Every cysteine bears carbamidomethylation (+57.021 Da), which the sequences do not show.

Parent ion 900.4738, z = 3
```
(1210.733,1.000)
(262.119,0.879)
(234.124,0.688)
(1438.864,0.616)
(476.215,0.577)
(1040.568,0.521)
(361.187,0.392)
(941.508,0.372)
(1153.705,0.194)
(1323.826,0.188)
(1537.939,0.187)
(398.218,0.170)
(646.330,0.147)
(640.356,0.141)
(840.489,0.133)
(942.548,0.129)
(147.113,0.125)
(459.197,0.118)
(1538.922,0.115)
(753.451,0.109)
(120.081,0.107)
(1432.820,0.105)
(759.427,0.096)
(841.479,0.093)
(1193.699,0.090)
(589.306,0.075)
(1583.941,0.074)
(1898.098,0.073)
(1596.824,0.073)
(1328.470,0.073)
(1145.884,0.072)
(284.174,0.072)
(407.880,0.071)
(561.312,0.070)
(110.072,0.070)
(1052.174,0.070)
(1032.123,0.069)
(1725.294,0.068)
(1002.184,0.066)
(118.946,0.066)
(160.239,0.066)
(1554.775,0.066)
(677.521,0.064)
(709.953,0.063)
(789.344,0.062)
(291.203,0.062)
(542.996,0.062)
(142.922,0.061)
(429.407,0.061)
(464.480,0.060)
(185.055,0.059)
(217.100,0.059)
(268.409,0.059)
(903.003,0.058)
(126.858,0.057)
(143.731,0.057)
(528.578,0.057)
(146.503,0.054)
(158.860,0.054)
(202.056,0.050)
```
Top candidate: TPMCVPSKNFVDIGIVTSIEINHK
Probability: 60%
Alternative assignments: none of these - 40%
Neutral mass: 2698.400 Da
Identified fragments: 1040.568 (y(9)+); 941.508 (y(8)+); 398.218 (y(3)+); 147.113 (y(1)+); 120.081 (Imm-F); 284.174 (y(2)+); 110.072 (Imm-H)

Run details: Species: Homo sapiens. Dissociation method: HCD.